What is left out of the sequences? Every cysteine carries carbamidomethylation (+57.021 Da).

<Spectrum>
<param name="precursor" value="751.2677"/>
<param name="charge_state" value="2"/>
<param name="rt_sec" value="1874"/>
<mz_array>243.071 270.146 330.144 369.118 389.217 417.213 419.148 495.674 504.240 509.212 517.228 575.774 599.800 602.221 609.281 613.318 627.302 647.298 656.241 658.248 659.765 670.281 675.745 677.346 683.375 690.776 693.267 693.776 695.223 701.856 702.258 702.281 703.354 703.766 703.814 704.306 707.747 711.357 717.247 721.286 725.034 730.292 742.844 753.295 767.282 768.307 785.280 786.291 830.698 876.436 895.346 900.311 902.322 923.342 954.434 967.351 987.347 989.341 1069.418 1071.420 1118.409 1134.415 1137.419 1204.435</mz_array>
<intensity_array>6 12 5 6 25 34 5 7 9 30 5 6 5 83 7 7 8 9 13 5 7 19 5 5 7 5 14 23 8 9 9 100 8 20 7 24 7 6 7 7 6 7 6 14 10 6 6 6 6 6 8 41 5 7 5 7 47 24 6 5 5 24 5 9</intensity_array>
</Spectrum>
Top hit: S(ph)LSFSDEM(ox)SSCR, 55%; else SLS(ph)FSDEM(ox)SSCR, 40%
Taxon: Homo sapiens
Measured neutral mass: 1500.521 Da
Interpreted peaks for the leading candidate: [(509.212, "y4"), (656.241, "y5"), (785.280, "y6"), (900.311, "y7"), (987.347, "y8"), (1134.415, "y9"), (602.221, "b5"), (717.247, "b6"), (721.286, "y6-CH4SO"), (767.282, "y6-H2O"), (270.146, "b3-H3PO4"), (417.213, "b4-H3PO4"), (504.240, "b5-H3PO4"), (895.346, "b8-H3PO4"), (1069.418, "b10-H3PO4"), (702.281, "precursor-H3PO4^2+")]

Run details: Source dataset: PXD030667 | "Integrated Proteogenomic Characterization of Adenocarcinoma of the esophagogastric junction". The sample comes from Homo sapiens. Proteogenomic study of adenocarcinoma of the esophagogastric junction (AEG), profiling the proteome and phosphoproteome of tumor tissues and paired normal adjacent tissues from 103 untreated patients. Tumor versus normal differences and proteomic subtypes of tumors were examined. The proteins had been digested by trypsin. The experiment used autoflex as its mass spectrometer.